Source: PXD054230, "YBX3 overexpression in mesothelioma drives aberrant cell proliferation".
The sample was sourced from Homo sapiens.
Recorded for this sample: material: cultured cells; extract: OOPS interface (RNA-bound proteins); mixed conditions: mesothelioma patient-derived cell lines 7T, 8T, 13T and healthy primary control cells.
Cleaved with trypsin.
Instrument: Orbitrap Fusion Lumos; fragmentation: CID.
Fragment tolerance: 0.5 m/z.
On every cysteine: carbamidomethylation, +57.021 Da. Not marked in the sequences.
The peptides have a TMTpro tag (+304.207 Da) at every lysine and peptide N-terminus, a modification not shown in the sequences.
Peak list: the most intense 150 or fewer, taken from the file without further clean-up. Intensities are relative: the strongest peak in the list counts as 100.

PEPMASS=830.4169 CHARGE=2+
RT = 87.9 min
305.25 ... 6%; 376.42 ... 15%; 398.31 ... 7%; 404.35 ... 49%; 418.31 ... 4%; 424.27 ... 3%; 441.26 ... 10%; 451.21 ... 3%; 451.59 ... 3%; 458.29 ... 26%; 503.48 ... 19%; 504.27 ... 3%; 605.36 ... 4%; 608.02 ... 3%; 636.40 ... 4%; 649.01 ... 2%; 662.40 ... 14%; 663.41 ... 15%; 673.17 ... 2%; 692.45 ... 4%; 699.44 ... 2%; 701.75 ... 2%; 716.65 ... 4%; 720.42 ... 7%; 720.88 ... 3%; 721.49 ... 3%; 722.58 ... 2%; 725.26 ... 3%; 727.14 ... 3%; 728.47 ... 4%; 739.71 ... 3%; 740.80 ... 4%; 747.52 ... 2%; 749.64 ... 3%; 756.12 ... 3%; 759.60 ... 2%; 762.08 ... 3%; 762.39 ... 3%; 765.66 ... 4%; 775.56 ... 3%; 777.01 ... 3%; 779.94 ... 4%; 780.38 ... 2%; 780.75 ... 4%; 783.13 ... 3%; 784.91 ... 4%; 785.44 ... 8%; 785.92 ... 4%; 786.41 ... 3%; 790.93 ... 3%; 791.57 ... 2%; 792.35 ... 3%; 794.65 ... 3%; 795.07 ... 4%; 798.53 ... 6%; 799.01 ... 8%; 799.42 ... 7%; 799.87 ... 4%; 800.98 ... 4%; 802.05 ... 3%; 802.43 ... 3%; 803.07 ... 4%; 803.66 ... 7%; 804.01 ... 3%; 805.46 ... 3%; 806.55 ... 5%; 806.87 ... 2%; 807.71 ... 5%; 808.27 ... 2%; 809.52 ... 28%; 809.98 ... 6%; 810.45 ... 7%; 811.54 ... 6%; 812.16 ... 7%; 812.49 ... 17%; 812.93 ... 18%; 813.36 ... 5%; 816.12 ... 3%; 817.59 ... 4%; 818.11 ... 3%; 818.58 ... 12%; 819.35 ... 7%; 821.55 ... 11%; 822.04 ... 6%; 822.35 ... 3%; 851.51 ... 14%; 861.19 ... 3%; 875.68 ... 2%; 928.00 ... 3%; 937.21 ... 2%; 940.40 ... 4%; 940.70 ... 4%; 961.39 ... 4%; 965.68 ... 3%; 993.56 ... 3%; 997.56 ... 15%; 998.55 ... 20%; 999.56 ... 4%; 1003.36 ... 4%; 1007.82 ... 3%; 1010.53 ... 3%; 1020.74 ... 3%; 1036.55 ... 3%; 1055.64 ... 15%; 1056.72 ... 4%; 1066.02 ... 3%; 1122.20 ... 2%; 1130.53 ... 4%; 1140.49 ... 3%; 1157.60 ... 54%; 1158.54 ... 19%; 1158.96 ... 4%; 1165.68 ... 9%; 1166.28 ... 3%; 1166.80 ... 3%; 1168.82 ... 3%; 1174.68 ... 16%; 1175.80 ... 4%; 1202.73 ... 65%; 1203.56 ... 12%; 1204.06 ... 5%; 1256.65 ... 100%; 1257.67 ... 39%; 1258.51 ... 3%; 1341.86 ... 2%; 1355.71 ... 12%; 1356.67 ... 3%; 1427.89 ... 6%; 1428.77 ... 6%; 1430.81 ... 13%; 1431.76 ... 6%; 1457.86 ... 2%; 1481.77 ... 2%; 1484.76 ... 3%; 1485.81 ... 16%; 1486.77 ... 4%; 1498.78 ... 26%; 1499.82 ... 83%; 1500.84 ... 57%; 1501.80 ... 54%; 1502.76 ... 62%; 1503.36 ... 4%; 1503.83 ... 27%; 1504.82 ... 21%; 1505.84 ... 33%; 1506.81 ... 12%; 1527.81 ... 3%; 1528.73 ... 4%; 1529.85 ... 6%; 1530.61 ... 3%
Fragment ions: y4 (458.29); y5 (605.36); y6 (662.40); y7 (809.52); y9 (997.56); y10 (1157.60); y11 (1256.65); b1 (404.35); b2 (503.48); b3 (663.41); b4 (720.42); b5 (851.51); b6 (998.55); b7 (1055.64); b8 (1202.73); b11 (1485.81); y4-NH3 (441.26); a1 (376.42); a4 (692.45); a8 (1174.68); precursor-H2O++ (821.55); b6 isotope (999.56); b7 isotope (1056.72); y10 isotope (1158.54); b8 isotope (1203.56); y11 isotope (1257.67); b11 isotope (1486.77)
Proposed peptide: VVCGMFGFPGER
Est. probability: 0.99
Next best: none in contention
Modifications: only the fixed ones
Calculated mass: 1658.8234 Da
Error: -2.5 ppm
Intensity explained: 41%
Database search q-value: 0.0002
Precursor neutral mass: 1658.819 Da